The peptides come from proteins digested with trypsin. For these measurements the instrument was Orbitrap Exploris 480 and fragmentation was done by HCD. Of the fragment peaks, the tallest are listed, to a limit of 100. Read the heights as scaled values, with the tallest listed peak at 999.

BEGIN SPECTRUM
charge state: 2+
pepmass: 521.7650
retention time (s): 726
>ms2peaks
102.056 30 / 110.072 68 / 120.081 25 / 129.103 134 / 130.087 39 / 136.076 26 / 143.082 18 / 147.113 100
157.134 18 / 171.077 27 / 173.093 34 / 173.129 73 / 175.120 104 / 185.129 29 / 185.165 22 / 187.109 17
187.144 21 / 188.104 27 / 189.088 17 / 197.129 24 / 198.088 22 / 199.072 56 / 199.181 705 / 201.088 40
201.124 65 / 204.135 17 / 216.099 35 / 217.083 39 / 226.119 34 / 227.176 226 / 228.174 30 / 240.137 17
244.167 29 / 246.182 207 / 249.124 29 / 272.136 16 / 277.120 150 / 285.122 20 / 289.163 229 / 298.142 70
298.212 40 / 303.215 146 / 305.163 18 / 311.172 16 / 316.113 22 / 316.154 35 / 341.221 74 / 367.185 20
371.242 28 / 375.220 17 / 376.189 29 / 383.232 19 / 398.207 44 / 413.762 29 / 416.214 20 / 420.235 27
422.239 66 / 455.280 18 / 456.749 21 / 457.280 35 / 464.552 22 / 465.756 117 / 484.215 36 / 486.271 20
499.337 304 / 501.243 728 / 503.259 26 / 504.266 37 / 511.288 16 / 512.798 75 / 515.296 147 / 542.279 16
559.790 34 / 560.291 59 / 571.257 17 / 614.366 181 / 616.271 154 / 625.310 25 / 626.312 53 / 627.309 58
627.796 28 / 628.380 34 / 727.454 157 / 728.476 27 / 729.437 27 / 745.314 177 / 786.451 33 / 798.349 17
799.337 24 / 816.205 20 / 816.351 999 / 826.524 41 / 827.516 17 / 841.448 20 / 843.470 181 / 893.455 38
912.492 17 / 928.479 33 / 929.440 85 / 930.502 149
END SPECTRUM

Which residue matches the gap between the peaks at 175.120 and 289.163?
Observed difference: 114.043. Matching residue: asparagine (N). Residue mass: 114.043.

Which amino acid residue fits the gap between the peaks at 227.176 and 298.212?
Difference 71.036, in line with alanine (A) (residue mass 71.037).

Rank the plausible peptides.
LIAEDPDNR
Assignment confidence: almost certain

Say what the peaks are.
y_7: 816.351
y_4: 501.243
a_2: 199.181
y_2: 289.163
b_2: 227.176
y_6: 745.314
y_5: 616.271
y_1: 175.120
y_8: 929.440
internal AE: 201.088
b_3: 298.212
y_4-17: 484.215
internal AE-28: 173.093
immonium E: 102.056
internal IA: 185.129
internal AED: 316.113
internal IA-28: 157.134
y_2-17: 272.136
b_5: 542.279

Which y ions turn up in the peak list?
y1, y2, y4, y5, y6, y7 and y8.

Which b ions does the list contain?
b2, b3 and b5.

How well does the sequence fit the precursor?
Theory gives m/z 521.7618; the error is then +6.1 ppm.

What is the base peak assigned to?
It is y_7 at m/z 816.351: the last 7 residues (AEDPDNR), charge 1+.